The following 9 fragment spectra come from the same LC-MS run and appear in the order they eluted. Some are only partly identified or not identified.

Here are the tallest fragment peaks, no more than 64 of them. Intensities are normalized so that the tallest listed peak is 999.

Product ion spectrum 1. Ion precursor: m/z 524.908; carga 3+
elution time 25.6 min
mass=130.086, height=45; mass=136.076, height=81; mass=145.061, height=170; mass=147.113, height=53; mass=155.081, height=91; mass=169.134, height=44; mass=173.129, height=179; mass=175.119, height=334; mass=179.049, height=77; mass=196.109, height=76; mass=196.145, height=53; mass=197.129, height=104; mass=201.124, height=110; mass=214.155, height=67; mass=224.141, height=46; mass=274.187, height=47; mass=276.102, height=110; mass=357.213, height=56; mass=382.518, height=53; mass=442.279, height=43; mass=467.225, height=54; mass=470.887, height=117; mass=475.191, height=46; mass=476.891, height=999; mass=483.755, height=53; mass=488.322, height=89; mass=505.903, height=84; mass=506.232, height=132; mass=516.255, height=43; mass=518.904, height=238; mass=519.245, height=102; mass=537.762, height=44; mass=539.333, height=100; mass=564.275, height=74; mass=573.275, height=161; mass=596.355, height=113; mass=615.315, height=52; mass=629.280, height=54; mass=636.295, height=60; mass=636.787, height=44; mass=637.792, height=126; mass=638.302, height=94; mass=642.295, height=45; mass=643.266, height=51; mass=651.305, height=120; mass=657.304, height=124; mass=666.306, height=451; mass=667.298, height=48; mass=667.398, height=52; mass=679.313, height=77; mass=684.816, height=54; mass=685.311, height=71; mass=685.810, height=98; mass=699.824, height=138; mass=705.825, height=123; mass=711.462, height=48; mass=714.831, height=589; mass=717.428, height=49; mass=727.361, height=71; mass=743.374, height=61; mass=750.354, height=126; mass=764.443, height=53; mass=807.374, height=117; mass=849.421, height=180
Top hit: unidentified

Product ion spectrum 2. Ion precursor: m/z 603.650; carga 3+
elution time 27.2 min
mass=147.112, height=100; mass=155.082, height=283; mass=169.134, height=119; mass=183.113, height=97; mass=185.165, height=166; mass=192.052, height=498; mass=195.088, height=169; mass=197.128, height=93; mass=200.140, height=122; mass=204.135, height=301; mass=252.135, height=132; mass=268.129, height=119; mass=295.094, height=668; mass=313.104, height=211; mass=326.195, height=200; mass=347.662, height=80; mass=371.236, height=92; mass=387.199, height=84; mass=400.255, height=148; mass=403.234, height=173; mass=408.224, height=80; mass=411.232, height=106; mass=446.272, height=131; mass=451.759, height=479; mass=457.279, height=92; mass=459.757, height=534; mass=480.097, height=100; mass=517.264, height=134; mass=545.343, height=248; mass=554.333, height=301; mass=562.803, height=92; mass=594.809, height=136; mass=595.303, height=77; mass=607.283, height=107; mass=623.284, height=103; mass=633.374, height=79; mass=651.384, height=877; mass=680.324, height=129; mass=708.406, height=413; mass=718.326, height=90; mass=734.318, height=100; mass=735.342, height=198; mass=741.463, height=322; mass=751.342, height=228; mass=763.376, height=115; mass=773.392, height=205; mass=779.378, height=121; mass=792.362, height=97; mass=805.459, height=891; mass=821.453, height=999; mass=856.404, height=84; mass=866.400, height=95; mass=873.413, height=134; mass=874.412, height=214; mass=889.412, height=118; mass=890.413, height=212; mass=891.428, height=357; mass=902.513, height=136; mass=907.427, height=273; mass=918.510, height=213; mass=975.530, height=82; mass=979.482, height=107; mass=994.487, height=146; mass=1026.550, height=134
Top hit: unidentified

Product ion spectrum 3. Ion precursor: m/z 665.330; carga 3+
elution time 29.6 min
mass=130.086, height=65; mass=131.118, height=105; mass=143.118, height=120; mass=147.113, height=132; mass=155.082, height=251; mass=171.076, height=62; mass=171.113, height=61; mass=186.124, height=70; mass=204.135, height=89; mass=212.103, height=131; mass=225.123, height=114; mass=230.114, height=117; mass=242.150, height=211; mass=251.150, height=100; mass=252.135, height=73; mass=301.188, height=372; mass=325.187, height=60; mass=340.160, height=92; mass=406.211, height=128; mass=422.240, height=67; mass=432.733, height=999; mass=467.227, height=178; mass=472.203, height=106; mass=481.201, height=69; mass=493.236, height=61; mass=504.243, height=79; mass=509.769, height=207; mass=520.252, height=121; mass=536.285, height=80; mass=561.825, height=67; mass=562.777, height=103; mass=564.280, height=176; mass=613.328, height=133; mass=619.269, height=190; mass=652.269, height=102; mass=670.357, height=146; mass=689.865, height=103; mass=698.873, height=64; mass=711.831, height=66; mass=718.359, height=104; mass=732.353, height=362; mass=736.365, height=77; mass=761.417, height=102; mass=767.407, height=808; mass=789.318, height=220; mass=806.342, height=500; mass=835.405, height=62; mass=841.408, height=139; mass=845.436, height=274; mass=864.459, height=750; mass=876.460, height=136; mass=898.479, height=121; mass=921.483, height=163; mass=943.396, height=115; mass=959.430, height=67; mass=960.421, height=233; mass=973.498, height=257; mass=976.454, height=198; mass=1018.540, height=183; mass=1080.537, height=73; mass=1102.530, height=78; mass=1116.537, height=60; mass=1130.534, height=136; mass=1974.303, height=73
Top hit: GLPGPPGNN(+0.98)GNPGPPGPSGAPGK
How sure: moderate, 75%
Next best: GLPGPPGN(+0.98)NGNPGPPGPSGAPGK - very weak, 15%; GLPGPPGNNGN(+0.98)PGPPGPSGAPGK - very weak, 10%
These differ only in where the modification sits.
Fragment ions under the best match: 147.113: y1 | 204.135: y2 | 301.188: y3 | 613.328: y7 | 670.357: y8 | 767.407: y9 | 864.459: y10 | 432.733: y10++ | 921.483: y11 | 1018.540: y12 | 509.769: y12++ | 835.405: y19++ | 171.113: b2 | 325.187: b4 | 422.240: b5 | 976.454: b11 | 1130.534: b13 | 130.086: y1-NH3 | 186.124: y2-H2O | 959.430: b11-NH3 | 143.118: a2 | 1102.530: a13 | 155.082: internal-PG | 212.103: internal-NP | 252.135: internal-PGP | 406.211: internal-PGPPG | 467.227: internal-PGPSGA | 481.201: internal-PPGNN(+0.98) | 520.252: internal-PGPPGN

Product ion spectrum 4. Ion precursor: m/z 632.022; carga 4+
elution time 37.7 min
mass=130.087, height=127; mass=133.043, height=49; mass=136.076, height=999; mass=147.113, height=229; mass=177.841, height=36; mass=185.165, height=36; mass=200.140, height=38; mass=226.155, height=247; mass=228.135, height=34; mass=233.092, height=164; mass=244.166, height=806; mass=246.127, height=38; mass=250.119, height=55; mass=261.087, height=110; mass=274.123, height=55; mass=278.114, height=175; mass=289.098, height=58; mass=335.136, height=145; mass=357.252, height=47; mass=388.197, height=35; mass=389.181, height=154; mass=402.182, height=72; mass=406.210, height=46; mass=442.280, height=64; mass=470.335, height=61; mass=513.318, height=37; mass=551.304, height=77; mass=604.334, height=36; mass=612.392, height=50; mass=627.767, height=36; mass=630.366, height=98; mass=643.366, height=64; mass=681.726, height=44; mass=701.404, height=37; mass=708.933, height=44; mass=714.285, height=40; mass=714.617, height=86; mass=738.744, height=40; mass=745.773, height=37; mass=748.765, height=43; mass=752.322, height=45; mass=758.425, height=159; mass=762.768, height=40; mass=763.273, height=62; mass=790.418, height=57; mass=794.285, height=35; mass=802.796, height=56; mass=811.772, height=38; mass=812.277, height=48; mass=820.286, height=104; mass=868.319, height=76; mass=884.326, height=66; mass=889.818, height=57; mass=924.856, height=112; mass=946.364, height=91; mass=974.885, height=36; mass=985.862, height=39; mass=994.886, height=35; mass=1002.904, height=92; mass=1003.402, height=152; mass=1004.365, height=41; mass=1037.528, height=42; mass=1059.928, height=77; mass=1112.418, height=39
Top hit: YNGVFQEC(+57.02)C(+57.02)QAEDKGAC(+57.02)LLPK with a calcium ion in place of two protons (+37.947 Da); the site is not settled
How sure: weak, 40%
Next best: none of these - weak, 60%
Fragment ions: 147.113: y1 | 244.166: y2 | 357.252: y3 | 470.335: y4 | 630.366: y5 | 701.404: y6 | 758.425: y7 | 278.114: b2 | 335.136: b3 | 884.326: b14++ | 130.087: y1-NH3 | 226.155: y2-H2O | 261.087: b2-NH3 | 250.119: a2 | 627.767: parent-NH3++++ | 246.127: internal-C(+57.02)L-CO | 274.123: internal-C(+57.02)L | 289.098: internal-C(+57.02)Q | 402.182: internal-GAC(+57.02)L | 133.043: imm C(cam) | 136.076: imm Y

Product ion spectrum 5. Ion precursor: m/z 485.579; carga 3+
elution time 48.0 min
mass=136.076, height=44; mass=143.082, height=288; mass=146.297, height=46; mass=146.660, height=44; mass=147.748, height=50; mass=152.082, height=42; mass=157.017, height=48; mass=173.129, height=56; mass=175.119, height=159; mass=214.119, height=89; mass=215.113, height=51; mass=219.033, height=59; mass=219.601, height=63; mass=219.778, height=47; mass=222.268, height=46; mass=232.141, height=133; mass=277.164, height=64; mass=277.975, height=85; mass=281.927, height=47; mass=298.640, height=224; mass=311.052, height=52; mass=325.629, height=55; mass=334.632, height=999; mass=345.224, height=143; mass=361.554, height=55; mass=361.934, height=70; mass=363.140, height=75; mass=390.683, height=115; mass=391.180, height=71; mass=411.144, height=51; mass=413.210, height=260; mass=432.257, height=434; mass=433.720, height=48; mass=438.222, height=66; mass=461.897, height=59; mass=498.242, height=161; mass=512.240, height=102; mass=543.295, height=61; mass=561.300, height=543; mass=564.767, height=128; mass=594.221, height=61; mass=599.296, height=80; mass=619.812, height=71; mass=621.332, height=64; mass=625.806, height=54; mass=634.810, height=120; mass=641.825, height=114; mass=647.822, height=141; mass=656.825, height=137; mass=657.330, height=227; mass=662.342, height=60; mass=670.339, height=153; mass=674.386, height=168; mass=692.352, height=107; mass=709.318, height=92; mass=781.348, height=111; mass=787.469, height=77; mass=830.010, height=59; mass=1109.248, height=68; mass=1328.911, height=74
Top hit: AAAITSDLLESLGR, carrying a calcium ion in place of two protons (+37.947 Da) at an undetermined site
How sure: strong, 90%
Fragment ions: 175.119: y1 | 232.141: y2 | 345.224: y3 | 432.257: y4 | 561.300: y5 | 674.386: y6 | 787.469: y7 | 564.767: y10++ | 656.825: y12++ | 438.222: y12+++ | 461.897: y13+++ | 143.082: b2 | 214.119: b3 | 781.348: b8 | 215.113: y2-NH3 | 543.295: y5-H2O | 647.822: y12-H2O++

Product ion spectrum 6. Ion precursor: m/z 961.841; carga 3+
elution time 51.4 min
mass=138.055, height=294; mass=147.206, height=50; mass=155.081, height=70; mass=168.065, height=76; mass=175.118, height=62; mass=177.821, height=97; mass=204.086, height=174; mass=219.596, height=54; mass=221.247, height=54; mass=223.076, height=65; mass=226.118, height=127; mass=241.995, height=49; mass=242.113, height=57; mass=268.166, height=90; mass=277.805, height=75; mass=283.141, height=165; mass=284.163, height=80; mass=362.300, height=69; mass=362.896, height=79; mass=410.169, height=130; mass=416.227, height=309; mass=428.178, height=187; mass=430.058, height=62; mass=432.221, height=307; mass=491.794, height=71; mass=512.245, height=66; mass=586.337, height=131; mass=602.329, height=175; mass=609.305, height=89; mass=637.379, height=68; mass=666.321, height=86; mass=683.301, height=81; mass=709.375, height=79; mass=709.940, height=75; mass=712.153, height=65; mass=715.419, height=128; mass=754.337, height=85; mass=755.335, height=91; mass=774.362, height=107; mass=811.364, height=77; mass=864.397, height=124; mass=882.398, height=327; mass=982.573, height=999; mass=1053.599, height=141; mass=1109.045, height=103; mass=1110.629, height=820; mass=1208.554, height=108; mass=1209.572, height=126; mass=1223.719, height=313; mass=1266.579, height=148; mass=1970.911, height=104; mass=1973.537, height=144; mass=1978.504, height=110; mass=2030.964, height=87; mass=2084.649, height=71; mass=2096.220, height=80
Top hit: GPSGEPGTAGAPGTAGPQGLLGAPGILGLP(+15.99)GSR
How sure: moderate, 70%
Next best: none of these - very weak, 30%
Fragment ions: 175.118: y1 | 432.221: y4 | 602.329: y6 | 715.419: y7 | 982.573: y10 | 491.794: y10++ | 1053.599: y11 | 1110.629: y12 | 1223.719: y13 | 155.081: b2 | 242.113: b3 | 428.178: b5 | 683.301: b8 | 754.337: b9 | 811.364: b10 | 882.398: b11 | 1208.554: b15 | 410.169: b5-H2O | 864.397: b11-H2O | 226.118: internal-PQ | 268.166: internal-PGI | 283.141: internal-GPQ | 284.163: internal-GLP(+15.99)

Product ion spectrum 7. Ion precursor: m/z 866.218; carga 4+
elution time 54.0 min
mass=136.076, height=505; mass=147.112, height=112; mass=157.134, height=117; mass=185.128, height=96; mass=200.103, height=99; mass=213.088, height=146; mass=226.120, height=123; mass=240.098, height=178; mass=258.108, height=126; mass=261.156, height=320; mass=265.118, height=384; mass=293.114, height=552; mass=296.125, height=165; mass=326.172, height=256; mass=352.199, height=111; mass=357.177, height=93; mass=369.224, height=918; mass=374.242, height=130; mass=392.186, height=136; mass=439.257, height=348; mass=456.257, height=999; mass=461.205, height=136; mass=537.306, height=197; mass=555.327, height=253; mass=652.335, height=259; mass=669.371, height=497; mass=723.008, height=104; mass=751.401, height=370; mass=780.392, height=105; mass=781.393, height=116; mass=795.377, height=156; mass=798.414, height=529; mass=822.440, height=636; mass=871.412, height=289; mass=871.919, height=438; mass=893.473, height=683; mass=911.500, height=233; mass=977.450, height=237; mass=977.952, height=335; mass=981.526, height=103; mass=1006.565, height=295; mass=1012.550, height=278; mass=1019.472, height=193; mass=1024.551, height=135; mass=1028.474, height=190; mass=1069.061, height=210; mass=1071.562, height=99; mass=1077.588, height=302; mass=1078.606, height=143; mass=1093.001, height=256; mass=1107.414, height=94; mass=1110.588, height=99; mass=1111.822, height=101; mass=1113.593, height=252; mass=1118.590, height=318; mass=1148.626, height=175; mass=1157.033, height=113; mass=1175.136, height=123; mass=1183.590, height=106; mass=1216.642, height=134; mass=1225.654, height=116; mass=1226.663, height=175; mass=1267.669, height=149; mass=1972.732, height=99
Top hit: YEVSVYALK(+57.02)DTLTSRPAQGVITTLENVSPPR
How sure: very weak, 35%
Next best: none of these - moderate, 65%
Fragment ions: 369.224: y3 | 456.257: y4 | 555.327: y5 | 669.371: y6 | 798.414: y7 | 911.500: y8 | 1012.550: y9 | 1113.593: y10 | 1226.663: y11 | 293.114: b2 | 392.186: b3 | 1110.588: b9 | 1069.061: b19++ | 1118.590: b20++ | 1175.136: b21++ | 1225.654: b22++ | 352.199: y3-NH3 | 652.335: y6-NH3 | 780.392: y7-H2O | 781.393: y7-NH3 | 893.473: y8-H2O | 461.205: b4-H2O | 1216.642: b22-H2O++ | 1267.669: b23-NH3++ | 265.118: a2 | 157.134: internal-AL-CO | 185.128: internal-AL | 200.103: internal-AQ | 357.177: internal-LEN | 136.076: imm Y

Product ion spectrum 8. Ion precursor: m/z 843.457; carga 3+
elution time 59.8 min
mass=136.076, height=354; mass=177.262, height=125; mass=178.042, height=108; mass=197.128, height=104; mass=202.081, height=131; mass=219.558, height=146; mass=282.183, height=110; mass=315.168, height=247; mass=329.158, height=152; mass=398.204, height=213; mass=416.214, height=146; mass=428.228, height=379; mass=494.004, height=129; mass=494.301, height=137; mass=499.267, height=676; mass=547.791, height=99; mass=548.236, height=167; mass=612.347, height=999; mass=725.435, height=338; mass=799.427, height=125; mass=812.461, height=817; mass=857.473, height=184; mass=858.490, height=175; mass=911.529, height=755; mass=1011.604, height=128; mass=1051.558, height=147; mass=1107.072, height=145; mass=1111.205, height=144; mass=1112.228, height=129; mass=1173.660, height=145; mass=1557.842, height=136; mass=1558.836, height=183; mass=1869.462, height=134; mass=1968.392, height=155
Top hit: NSITLTNLNPGTEYVVSIIAVN(-17.03)GR
How sure: moderate, 70%
Next best: none of these - very weak, 30%
Fragment ions: 329.158: y3 | 428.228: y4 | 499.267: y5 | 612.347: y6 | 725.435: y7 | 812.461: y8 | 911.529: y9 | 1173.660: y11 | 1557.842: y15 | 202.081: b2 | 315.168: b3 | 416.214: b4 | 857.473: b8 | 398.204: b4-H2O | 1051.558: b10-NH3 | 548.236: internal-PGTEY | 136.076: imm Y | 1558.836: y15 M+1

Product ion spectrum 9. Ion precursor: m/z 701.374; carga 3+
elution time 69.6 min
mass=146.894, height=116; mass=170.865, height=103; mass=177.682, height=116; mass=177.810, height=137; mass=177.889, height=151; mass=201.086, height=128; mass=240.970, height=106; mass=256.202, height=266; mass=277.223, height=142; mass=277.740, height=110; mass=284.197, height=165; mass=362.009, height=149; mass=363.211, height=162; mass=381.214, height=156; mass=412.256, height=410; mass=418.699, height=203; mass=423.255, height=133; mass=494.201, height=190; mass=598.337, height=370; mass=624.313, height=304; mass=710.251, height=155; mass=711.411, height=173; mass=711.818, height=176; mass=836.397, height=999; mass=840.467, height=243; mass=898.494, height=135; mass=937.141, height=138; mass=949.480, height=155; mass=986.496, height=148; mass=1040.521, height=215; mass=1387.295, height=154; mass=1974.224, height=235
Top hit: (+57.02)-LIQWLEAEIIPDGWFSK
How sure: moderate, 75%
Next best: none of these - very weak, 25%
Fragment ions: 381.214: y3 | 624.313: y5 | 836.397: y7 | 418.699: y7++ | 949.480: y8 | 284.197: b2 | 412.256: b3 | 598.337: b4 | 711.411: b5 | 840.467: b6 | 256.202: a2 | 201.086: internal-EA

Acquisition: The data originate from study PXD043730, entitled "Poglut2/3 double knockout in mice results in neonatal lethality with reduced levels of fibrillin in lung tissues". Derived from Mus musculus. The proteins had been digested by trypsin. The instrument was Q Exactive, and the fragmentation method was HCD.